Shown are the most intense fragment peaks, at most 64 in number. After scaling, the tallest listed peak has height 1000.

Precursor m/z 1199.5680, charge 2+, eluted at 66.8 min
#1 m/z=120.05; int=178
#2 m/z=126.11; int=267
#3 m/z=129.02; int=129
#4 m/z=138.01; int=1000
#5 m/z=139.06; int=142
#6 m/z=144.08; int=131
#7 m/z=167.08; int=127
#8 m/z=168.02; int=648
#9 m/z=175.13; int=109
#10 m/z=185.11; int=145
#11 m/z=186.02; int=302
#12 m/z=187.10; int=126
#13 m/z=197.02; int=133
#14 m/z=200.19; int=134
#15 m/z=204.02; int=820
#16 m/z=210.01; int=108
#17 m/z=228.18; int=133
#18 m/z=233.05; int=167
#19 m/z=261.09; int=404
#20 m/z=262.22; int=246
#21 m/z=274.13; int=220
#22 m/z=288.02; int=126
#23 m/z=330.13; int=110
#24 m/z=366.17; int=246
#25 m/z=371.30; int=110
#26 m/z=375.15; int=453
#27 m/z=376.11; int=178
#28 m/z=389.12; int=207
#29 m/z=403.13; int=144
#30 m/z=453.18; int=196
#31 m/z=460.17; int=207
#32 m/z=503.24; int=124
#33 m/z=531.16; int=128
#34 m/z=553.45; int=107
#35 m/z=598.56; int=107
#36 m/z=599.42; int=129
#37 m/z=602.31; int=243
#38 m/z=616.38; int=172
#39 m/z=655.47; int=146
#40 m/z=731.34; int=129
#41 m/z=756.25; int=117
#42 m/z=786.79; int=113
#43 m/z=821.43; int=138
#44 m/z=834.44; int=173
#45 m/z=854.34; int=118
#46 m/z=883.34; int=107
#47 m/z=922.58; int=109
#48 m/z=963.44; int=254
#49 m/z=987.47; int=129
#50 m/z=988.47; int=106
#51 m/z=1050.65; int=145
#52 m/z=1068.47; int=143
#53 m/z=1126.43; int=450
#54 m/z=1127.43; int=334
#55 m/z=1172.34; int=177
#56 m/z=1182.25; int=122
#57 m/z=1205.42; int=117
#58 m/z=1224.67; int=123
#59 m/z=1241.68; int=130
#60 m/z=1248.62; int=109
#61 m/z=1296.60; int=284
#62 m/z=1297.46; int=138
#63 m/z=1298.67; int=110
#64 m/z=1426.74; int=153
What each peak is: 120.05 = immonium F; 175.13 = y1; 261.09 = b2; 375.15 = b3; 531.16 = y4; 602.31 = y5; 616.38 = b5; 731.34 = y6; 834.44 = y7; 963.44 = y8; 1126.43 = y9; 1127.43 = y9 13C; 1296.60 = y11; 1297.46 = y11 13C
Leading candidate: IFNIQLEDEGIYECEAENIR
Posterior probability: 99%
Mods: none | Elemental formula: C104H160N26O37S | Intensity explained: 27% | Protein: Contactin-1 (CNTN1, Q12860) | Organism: Homo sapiens | Order taken from the database: I1-F2, I4-Q5, L6-E9, G10-I11, E17-I19

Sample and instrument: Sampled organism(s): Homo sapiens. Conditions of this sample: material: cerebrospinal fluid; clinical group: non-pregnant. The peptides come from proteins digested with trypsin. Spectra were acquired by HCD fragmentation; the instrument was Orbitrap Fusion Lumos. Fragments were measured at unit resolution, so match them within 0.5 m/z.